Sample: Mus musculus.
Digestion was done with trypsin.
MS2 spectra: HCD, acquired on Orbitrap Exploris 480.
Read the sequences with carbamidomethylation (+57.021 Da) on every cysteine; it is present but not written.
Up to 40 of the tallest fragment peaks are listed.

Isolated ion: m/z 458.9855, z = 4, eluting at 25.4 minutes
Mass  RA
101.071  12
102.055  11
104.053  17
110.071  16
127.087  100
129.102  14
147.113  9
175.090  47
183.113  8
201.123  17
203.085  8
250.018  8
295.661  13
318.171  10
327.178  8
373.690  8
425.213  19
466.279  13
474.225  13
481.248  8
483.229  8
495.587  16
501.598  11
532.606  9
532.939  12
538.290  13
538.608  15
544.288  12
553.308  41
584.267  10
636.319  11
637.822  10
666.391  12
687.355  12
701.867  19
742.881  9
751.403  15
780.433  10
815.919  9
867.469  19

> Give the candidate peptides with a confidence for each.
AMEVNRHQSNISYRK (0.99)

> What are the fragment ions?
147.113 -> y1 | 466.279 -> y3 | 553.308 -> y4 | 666.391 -> y5 | 780.433 -> y6 | 867.469 -> y7 | 701.867 -> y11++ | 751.403 -> y12++ | 815.919 -> y13++ | 544.288 -> y13+++ | 203.085 -> b2 | 584.267 -> b10++ | 129.102 -> y1-H2O | 742.881 -> y12-NH3++ | 175.090 -> a2 | 183.113 -> IS-H2O internal | 201.123 -> IS internal | 101.071 -> Imm-Q | 102.055 -> Imm-E | 104.053 -> Imm-M | 110.071 -> Imm-H

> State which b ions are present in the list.
b2 and b10.

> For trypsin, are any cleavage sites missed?
2: after R6 and R14.

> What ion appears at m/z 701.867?
The ion y11++ accounts for m/z 701.867: the last 11 residues (NRHQSNISYRK), charge 2+.

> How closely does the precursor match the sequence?
The error is +1.0 ppm relative to the theoretical m/z of 458.9851.